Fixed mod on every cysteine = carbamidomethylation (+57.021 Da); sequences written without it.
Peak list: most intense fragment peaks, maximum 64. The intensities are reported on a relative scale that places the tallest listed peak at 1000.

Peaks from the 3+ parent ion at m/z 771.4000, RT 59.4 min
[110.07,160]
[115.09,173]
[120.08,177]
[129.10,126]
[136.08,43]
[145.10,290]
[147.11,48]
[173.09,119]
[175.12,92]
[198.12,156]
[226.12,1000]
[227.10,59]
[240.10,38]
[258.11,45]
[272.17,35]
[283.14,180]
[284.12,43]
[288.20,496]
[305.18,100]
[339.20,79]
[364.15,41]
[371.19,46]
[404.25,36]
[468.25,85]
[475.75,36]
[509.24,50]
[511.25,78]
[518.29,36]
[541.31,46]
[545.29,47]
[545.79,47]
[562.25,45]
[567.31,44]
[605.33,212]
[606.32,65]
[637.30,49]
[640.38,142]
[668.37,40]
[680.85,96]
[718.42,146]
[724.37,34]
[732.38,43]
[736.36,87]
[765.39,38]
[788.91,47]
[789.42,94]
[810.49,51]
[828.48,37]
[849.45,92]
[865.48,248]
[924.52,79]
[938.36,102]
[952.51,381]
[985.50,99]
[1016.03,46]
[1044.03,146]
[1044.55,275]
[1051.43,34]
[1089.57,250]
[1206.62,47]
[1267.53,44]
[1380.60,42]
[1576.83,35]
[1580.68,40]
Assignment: PQGPEQVLTSSVHSFLSTELR [secure]
PTMs: none
Molecular formula: C101H162N28O34
Monoisotopic mass: 2311.1808 Da
Error: -1.1 ppm
Backbone bonds with an ion: 14 of 20
Protein match: KN motif and ankyrin repeat domain-containing protein 4 (KANK4, Q5T7N3)
Residues whose order the peaks leave open: P1-Q2, P4-E5, T9-V12, T18-E19
Annotated peaks:
110.07,Imm-H
120.08,Imm-F
175.12,y1
198.12,a2
226.12,b2
227.10,int. PE
240.10,int. EQ-H2O
258.11,int. EQ
283.14,b3
284.12,int. GPE
288.20,y2
468.25,y8-NH3^2
509.24,b5
518.29,y4
545.29,y9^2
545.79,y9^2 iso1
567.31,int. PEQVL
605.33,y5
637.30,b6
668.37,int. PEQVLT
680.85,b13^2
718.42,y6
724.37,b14^2
732.38,y13^2
736.36,b7
765.39,parent-H2O^3
788.91,y14^2
849.45,b8
865.48,y7
952.51,y8
1044.03,y19^2
1089.57,y9
1206.62,b12-NH3
1576.83,y14

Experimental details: Sample from Homo sapiens. The experiment used HCD for fragmentation.